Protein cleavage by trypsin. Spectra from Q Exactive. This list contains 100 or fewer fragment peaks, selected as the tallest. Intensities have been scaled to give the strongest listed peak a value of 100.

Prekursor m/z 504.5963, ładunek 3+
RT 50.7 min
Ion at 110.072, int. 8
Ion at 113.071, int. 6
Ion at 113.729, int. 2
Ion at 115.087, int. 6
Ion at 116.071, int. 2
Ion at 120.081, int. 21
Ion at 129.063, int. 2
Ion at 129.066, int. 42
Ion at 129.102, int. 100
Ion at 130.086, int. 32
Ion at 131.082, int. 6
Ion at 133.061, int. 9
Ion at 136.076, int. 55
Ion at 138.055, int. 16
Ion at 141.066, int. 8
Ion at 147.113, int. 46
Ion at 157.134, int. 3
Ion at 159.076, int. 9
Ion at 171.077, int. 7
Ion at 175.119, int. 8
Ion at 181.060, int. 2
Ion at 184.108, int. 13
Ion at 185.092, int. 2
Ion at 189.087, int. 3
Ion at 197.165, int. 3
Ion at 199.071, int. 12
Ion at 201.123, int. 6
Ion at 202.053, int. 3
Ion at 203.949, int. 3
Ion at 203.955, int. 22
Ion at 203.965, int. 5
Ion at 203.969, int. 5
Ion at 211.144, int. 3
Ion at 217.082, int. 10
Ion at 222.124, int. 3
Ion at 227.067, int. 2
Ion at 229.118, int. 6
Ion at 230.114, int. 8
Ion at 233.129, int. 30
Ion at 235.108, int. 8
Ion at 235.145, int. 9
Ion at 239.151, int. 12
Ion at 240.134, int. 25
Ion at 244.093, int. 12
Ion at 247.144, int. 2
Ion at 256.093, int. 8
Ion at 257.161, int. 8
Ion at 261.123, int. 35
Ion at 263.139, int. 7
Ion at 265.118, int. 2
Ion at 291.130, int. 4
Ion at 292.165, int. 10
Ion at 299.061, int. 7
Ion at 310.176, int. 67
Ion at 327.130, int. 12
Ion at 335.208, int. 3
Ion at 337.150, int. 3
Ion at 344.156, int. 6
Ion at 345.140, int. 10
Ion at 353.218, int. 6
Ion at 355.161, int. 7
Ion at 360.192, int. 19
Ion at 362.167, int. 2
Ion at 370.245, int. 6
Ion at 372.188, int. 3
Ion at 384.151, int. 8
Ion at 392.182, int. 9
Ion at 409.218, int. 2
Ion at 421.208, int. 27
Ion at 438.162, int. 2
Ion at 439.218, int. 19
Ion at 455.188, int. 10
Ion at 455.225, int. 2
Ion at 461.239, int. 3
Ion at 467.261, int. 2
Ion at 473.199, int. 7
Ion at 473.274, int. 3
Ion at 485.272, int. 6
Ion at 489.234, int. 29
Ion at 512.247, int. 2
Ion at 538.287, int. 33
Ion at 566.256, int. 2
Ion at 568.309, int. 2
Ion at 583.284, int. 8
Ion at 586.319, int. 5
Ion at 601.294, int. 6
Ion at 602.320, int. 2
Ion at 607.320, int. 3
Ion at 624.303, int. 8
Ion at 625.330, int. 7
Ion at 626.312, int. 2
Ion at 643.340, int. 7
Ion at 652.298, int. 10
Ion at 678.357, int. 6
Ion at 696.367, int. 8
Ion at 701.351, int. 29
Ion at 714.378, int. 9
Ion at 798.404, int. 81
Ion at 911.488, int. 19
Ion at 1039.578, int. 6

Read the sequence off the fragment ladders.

The 3+ precursor at m/z 504.5963 corresponds to a neutral mass of 1510.767 Da.

The y ions, taken from the C-terminus, build up from water plus a proton (19.018):
y1 147.113: +128.095 = K
y2 310.176: +163.063 = Y
y3 439.218: +129.042 = E
y4 538.287: +99.069 = V
y5 701.351: +163.064 = Y
y6 798.404: +97.053 = P
y7 911.488: +113.084 = L/I
y8 1039.578: +128.090 = K
Last y ion to MH+: 472.20 = an unread stretch

The b series goes from the N-terminus, and its starting value is a proton (1.007):
b 129.066: +128.059 = possibly Q, or A + G (order not shown)
b 230.114: +101.048 = T
b 345.140: +115.026 = D
b 473.199: +128.059 = Q
b 601.294: +128.095 = K
b 714.378: +113.084 = L/I

Together the steps give (128.059 Da)TDQKLPYVEYK, with each open stretch written as its mass. Each L may be isoleucine.

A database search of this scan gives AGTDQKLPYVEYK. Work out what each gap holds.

- AG: calculated 128.059, observed 128.059
The whole peptide comes to 1510.767 Da, against 1510.767 measured.

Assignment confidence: confident, 99%
Assignments: 129.066: b2, 129.102: y1-H2O, 130.086: y1-NH3, 131.082: GT-CO internal, 136.076: imm Y, 141.066: GT-H2O internal, 147.113: y1, 159.076: GT internal, 189.087: TD-CO internal, 199.071: TD-H2O internal, 201.123: VE-CO internal, 211.144: LP internal, 217.082: TD internal, 229.118: VE internal, 230.114: b3, 233.129: PY-CO internal, 235.145: YV-CO internal, 244.093: DQ internal, 257.161: QK internal, 261.123: PY internal, 263.139: YV internal, 292.165: y2-H2O, 310.176: y2, 327.130: b4-H2O, 345.140: b4, 360.192: PYV internal, 370.245: QKL internal, 372.188: DQK internal, 392.182: YVE internal, 421.208: y3-H2O, 439.218: y3, 455.188: b5-H2O, 473.199: b5, 473.274: LPYV internal, 485.272: DQKL internal, 489.234: PYVE internal, 538.287: y4, 583.284: b6-H2O, 601.294: b6, 652.298: PYVEY internal, 696.367: b7-H2O, 701.351: y5, 714.378: b7, 798.404: y6, 911.488: y7, 1039.578: y8